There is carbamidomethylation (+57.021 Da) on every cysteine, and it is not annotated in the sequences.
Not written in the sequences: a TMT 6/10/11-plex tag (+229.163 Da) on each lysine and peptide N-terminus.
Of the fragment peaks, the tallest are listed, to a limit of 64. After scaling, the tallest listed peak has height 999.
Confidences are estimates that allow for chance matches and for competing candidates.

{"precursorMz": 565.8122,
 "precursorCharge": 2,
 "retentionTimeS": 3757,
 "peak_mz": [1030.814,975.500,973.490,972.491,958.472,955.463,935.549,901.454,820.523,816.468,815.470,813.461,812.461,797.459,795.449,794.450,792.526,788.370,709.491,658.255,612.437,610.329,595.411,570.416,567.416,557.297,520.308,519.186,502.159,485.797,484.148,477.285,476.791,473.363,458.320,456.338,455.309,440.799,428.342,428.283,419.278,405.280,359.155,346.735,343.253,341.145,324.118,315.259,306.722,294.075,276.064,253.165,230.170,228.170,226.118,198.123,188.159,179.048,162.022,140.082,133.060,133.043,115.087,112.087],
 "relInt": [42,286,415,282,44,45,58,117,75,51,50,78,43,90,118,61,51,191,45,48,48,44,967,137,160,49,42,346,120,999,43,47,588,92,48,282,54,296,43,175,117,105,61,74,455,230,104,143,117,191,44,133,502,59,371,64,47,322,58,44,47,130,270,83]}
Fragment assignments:
179.048: y1
294.075: y2
519.186: y4
788.370: y6
343.253: b1
456.338: b2
612.437: b3
709.491: b4
419.278: b5++
476.791: b6++
276.064: y2-H2O
502.159: y4-NH3
658.255: y5-NH3
595.411: b3-NH3
346.735: b4-NH3++
820.523: b5-NH3
935.549: b6-NH3
315.259: a1
428.342: a2
557.297: precursor-NH3++
341.145: PQD internal
112.087: imm(R-NH3)
133.043: imm(C(cam))
230.170: intact tag
Peptide call: LLRPQDC - 99%
Chemical formula: C45[13C]4H84N13[15N]O14S | Monoisotopic mass: 1129.6117 Da | Protein: UDP-N-acetylhexosamine pyrophosphorylase-like protein 1 (Uap1l1, Q3TW96)

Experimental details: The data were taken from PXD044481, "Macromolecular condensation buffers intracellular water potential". The specimen is from Mus musculus. Enzyme used for proteolysis: trypsin. For these measurements the instrument was Q Exactive and fragmentation was done by HCD.